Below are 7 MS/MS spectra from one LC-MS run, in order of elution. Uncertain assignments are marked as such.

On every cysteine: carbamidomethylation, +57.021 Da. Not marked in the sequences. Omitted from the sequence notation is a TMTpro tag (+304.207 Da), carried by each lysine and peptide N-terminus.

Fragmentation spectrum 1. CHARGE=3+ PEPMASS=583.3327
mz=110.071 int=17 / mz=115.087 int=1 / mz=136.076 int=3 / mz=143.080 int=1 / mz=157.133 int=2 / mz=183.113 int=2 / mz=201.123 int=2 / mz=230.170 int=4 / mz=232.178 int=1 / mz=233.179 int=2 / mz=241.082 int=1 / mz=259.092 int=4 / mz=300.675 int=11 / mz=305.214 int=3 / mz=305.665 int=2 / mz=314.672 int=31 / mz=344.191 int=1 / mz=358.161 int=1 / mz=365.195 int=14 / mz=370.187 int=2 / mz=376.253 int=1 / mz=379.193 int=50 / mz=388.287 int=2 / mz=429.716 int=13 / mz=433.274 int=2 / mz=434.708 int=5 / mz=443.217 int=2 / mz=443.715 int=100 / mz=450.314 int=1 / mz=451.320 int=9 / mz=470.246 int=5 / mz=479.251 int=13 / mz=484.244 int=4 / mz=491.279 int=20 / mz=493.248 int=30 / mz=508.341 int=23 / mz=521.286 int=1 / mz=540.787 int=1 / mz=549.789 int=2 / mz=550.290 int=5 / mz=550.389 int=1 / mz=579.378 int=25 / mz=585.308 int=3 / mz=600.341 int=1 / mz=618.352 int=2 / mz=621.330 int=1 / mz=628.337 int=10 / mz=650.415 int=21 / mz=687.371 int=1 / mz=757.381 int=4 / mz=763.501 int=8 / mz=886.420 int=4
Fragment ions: [(110.071, "imm. H"), (115.087, "int. AA-CO"), (143.080, "int. AA"), (241.082, "int. EE-H2O"), (259.092, "int. EE"), (305.214, "cleaved tag"), (305.665, "b3-H2O++"), (314.672, "b3++"), (358.161, "int. EEV"), (370.187, "b4-H2O++"), (376.253, "b1"), (379.193, "b4++"), (434.708, "b5-H2O++"), (443.715, "b5++"), (451.320, "y1"), (484.244, "b6-H2O++"), (491.279, "b2"), (493.248, "b6++"), (508.341, "y2"), (540.787, "b7-H2O++"), (549.789, "b7++"), (579.378, "y3"), (585.308, "b8++"), (600.341, "a3"), (628.337, "b3"), (650.415, "y4"), (757.381, "b4"), (763.501, "y5"), (886.420, "b5")]
Best hit: AN(+0.98)HEEVLAAGK
Conf.: 0.99
Molecular formula: C64[13C]14H128N16[15N]4O24
Residues the ladder does not order: none

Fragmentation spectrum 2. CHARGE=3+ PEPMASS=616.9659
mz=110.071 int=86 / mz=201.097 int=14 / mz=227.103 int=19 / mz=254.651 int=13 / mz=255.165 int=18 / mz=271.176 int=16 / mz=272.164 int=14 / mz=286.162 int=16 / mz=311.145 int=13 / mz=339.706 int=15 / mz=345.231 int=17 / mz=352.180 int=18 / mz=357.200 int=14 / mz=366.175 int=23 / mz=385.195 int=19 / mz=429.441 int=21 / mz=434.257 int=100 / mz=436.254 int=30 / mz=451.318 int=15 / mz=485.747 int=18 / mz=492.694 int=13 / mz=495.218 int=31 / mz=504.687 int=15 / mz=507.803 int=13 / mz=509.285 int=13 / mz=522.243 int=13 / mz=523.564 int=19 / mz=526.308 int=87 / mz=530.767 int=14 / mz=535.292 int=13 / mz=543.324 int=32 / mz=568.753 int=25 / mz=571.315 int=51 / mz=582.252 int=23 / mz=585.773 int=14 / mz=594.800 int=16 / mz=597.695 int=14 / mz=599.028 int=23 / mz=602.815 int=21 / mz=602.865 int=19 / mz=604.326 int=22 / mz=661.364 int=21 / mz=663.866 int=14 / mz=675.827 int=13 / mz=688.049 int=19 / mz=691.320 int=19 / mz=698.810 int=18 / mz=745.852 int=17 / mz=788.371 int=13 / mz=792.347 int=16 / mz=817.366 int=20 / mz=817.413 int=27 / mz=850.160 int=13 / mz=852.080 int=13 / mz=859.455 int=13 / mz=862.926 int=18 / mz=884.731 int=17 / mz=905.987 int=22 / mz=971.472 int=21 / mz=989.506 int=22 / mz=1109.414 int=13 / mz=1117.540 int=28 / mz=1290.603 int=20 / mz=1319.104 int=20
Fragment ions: [(110.071, "imm. H"), (254.651, "y4-H2O++"), (271.176, "y2-NH3"), (286.162, "b2++"), (366.175, "b3++"), (434.257, "b1"), (485.747, "y7-H2O++"), (495.218, "b5++"), (509.285, "y4-NH3"), (526.308, "y4"), (543.324, "a2"), (568.753, "b6++"), (571.315, "b2"), (698.810, "y10-H2O++"), (859.455, "y6"), (971.472, "y7-NH3"), (1117.540, "y8")]
Best hit: EHCEEFWHTIR as its M+1 isotope
Conf.: 0.95
Molecular formula: C76[13C]7H119N21[15N]2O23S
Residues the ladder does not order: H8-R11

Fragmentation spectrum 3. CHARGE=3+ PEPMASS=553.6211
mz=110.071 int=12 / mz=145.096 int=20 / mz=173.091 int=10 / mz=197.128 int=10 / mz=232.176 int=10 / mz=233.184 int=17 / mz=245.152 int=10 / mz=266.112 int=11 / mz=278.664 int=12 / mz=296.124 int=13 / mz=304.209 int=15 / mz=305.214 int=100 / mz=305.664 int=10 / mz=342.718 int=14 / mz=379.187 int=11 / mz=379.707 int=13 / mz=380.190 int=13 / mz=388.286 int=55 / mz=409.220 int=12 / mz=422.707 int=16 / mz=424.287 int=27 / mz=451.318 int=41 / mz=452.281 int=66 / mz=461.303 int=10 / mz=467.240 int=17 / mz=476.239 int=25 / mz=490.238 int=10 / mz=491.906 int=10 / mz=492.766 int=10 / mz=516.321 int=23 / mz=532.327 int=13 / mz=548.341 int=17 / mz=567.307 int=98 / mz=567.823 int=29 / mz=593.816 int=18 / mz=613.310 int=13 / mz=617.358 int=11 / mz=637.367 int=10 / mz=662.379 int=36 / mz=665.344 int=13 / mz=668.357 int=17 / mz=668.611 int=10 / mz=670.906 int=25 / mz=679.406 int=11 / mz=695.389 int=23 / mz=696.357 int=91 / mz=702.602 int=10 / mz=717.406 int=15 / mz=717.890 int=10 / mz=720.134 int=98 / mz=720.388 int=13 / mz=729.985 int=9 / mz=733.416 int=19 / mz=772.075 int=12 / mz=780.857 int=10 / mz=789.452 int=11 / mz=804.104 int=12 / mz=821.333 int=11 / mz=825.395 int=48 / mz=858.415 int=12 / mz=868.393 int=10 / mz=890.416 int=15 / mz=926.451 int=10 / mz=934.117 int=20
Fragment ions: [(305.214, "cleaved tag"), (409.220, "y5-NH3++"), (424.287, "a1"), (451.318, "y1"), (452.281, "b1"), (548.341, "y2"), (567.307, "b2"), (662.379, "y3"), (668.357, "a3"), (696.357, "b3"), (733.416, "y4"), (825.395, "b4"), (926.451, "b5")]
Best hit: FDEETANN(-17.03)K
Conf.: 0.65
Close rivals: FDEETAN(-17.03)NK (confidence 0.05); something unlisted (confidence 0.30)

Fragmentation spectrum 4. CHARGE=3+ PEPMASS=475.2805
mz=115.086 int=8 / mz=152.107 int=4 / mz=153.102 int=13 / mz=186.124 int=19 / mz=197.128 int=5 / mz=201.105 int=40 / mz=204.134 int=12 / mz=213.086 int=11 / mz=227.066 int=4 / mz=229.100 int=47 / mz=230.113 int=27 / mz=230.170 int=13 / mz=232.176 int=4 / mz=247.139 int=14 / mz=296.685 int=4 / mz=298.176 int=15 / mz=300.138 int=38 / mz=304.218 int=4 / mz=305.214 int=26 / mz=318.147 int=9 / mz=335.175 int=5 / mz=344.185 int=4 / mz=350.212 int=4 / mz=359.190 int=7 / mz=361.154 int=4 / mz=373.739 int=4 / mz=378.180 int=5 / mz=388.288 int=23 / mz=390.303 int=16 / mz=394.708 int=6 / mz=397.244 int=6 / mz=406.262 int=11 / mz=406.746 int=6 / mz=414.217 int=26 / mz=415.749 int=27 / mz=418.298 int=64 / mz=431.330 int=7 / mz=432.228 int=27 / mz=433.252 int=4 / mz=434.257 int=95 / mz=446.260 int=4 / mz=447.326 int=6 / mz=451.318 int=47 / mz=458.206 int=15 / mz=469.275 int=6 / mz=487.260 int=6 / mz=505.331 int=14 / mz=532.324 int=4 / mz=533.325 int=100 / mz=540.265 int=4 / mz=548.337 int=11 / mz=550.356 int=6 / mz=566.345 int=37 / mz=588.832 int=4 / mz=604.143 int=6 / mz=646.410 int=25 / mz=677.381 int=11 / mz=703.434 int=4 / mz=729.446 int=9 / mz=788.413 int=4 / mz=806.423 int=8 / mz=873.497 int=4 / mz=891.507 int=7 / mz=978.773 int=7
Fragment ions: [(305.214, "cleaved tag"), (406.262, "a1"), (434.257, "b1"), (446.260, "y5++"), (451.318, "y1"), (469.275, "precursor-H2O+++"), (505.331, "a2"), (533.325, "b2"), (548.337, "y2-H2O"), (566.345, "y2"), (646.410, "b3"), (677.381, "y3-H2O"), (729.446, "b4"), (873.497, "y5-H2O"), (891.507, "y5")]
Best hit: EVLT(-18.01)EDK
Conf.: 0.55
Close rivals: EVLTE(-18.01)DK (confidence 0.30)

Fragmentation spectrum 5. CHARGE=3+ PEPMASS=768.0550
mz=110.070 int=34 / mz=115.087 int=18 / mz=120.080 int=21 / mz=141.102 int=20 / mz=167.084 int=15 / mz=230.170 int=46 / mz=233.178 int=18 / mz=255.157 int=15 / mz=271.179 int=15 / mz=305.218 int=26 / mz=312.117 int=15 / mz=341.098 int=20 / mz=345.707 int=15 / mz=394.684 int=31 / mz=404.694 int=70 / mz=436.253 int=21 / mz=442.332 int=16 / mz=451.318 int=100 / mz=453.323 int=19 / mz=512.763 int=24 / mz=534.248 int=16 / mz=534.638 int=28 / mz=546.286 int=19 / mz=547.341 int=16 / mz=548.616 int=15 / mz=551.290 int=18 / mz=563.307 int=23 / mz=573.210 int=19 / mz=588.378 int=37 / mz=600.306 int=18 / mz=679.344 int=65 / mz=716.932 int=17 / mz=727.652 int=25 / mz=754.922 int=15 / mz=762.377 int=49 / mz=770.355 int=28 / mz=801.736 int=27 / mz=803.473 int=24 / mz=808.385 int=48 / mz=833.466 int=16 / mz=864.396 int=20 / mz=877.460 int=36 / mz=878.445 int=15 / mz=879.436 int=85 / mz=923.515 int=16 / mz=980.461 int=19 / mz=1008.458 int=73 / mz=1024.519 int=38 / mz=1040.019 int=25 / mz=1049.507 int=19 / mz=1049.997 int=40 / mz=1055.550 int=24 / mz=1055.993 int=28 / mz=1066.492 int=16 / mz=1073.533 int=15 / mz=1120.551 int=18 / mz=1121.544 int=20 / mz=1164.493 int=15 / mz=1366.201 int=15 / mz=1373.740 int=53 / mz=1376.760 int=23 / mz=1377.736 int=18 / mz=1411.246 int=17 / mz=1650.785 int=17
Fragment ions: [(110.070, "imm. H"), (120.080, "imm. F"), (436.253, "b1"), (451.318, "y1"), (512.763, "y5++"), (588.378, "y2"), (679.344, "b4"), (808.385, "b5"), (877.460, "y4"), (980.461, "a7"), (1008.458, "b7"), (1024.519, "y5"), (1121.544, "b8")]
Best hit: MGGEEAEIRFCEHK as its M+1 isotope
Conf.: 0.90
Molecular formula: C86[13C]14H159N23[15N]4O30S2
Residues the ladder does not order: G2-E4, A6-E7, C11-E12

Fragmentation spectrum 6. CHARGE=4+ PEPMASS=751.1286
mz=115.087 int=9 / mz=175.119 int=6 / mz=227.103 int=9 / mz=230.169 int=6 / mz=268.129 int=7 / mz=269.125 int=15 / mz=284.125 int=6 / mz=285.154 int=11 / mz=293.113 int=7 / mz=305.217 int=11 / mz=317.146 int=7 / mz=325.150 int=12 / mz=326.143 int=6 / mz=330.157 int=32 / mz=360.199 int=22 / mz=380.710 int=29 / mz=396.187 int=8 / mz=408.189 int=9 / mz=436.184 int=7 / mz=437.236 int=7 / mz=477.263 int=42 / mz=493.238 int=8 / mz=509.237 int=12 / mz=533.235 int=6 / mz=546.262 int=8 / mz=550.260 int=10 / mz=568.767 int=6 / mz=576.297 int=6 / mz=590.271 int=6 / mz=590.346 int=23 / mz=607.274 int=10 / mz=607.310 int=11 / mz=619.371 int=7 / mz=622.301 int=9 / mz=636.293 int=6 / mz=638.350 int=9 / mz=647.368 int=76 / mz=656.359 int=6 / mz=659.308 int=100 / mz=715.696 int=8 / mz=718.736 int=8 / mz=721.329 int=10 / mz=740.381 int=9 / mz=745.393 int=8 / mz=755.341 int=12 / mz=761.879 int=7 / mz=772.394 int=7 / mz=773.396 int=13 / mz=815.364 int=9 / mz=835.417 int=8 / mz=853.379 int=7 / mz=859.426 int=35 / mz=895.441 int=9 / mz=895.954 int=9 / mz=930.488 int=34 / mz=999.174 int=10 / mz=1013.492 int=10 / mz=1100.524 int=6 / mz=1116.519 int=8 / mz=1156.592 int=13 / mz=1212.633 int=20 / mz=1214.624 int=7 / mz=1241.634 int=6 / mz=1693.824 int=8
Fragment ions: [(175.119, "y1"), (227.103, "int. P(+15.99)P(+15.99)"), (268.129, "int. P(+15.99)GP"), (269.125, "int. GPN"), (284.125, "int. GP(+15.99)P(+15.99)"), (285.154, "int. NGL"), (305.217, "cleaved tag"), (325.150, "int. GPP(+15.99)G"), (326.143, "int. GPNG"), (330.157, "y6++"), (360.199, "y3"), (396.187, "int. P(+15.99)GPQ"), (477.263, "b2"), (493.238, "int. PQGPP(+15.99)"), (509.237, "int. P(+15.99)P(+15.99)GPQ"), (546.262, "y5"), (550.260, "int. P(+15.99)GPQGP"), (590.346, "b3"), (619.371, "a4"), (647.368, "b4"), (659.308, "y6"), (761.879, "y15++"), (772.394, "y7"), (859.426, "y8"), (895.441, "y18++"), (930.488, "b7")]
Best hit: GDIGP(+15.99)P(+15.99)GPQGPP(+15.99)GPQGPNGLSIP(+15.99)GEQGR
Conf.: 0.35
Close rivals: something unlisted (confidence 0.65)

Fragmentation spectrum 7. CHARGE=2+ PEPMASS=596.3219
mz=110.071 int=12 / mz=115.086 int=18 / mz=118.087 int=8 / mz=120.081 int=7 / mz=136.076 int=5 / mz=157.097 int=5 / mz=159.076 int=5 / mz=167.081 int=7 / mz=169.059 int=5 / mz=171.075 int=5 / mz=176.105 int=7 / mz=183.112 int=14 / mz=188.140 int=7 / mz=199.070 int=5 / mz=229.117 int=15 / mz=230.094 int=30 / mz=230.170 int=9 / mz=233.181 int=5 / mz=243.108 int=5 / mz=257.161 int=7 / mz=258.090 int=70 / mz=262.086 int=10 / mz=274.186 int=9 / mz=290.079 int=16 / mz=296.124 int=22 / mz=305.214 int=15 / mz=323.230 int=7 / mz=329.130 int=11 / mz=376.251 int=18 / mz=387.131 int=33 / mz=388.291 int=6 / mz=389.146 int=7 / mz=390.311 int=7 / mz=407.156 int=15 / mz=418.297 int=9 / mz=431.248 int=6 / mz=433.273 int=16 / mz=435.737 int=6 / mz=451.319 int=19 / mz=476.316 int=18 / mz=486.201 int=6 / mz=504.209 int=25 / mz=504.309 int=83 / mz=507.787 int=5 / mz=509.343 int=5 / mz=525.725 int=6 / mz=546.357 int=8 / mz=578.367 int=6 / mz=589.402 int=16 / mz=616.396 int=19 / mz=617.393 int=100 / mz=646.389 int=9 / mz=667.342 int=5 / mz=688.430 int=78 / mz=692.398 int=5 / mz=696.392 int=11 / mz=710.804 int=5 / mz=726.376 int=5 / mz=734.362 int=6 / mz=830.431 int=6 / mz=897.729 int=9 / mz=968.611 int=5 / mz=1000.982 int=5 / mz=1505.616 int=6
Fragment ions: [(118.087, "y1"), (229.117, "y2-H2O"), (230.094, "int. PC-CO"), (258.090, "int. PC"), (262.086, "int. CE-CO"), (290.079, "int. CE"), (305.214, "cleaved tag"), (376.251, "b1"), (387.131, "int. PCE"), (389.146, "y3-H2O"), (407.156, "y3"), (433.273, "b2"), (476.316, "a3"), (486.201, "y4-H2O"), (504.209, "y4"), (504.309, "b3"), (589.402, "a4"), (617.393, "b4"), (688.430, "b5")]
Best hit: AGAIAPCEV
Conf.: 0.99
Molecular formula: C45[13C]7H87N11[15N]2O16S
Residues the ladder does not order: C7-E8

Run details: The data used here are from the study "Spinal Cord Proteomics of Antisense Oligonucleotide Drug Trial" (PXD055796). The sample material stems from Homo sapiens. Sample conditions: run type: fraction series; material: spinal cord tissue; extract: high-pH reversed-phase peptide fraction; fraction: 56. The proteins had been digested by trypsin. Measured on Orbitrap Astral (HCD).